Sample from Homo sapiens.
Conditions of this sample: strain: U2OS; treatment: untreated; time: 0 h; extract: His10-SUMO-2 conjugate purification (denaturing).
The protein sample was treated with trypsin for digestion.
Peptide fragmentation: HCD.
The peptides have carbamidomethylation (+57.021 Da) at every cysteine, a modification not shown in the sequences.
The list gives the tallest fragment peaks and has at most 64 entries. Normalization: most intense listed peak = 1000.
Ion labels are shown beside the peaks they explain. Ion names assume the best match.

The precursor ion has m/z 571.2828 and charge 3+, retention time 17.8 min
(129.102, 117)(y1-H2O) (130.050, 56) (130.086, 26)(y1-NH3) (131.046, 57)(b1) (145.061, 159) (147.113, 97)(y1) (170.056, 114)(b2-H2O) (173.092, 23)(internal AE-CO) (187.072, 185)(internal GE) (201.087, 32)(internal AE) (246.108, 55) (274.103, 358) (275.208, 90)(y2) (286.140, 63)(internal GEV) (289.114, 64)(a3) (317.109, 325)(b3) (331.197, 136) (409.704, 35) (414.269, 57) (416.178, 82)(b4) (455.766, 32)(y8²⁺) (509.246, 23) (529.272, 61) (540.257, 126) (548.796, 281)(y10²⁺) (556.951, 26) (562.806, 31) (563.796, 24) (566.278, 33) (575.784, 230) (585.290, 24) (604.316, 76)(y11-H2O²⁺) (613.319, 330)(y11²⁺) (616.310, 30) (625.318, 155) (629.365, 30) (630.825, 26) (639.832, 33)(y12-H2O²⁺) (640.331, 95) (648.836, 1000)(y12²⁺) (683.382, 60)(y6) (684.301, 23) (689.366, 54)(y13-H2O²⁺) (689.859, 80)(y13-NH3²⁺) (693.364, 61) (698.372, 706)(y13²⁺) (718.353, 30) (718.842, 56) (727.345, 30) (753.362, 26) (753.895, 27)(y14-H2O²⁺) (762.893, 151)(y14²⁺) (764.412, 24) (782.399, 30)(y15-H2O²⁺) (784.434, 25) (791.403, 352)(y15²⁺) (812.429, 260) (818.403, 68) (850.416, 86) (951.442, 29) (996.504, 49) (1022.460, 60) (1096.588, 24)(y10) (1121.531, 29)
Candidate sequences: {"(carb)-SGEVAEGEARSPSHKK": "99%"}
Mods: carbamylation on the N-terminus; Elemental formula: C69H114N24O27; Monoisotopic mass: 1710.8285 Da; Mass error: -1.1 ppm; Share of listed intensity explained: 63%; Protein match: E3 SUMO-protein ligase CBX4 (CBX4, O00257); Protein positions: 281-296; Neutral mass: 1710.827 Da; Stretches of unproven order: G7-E8, A9-R10, S11-H14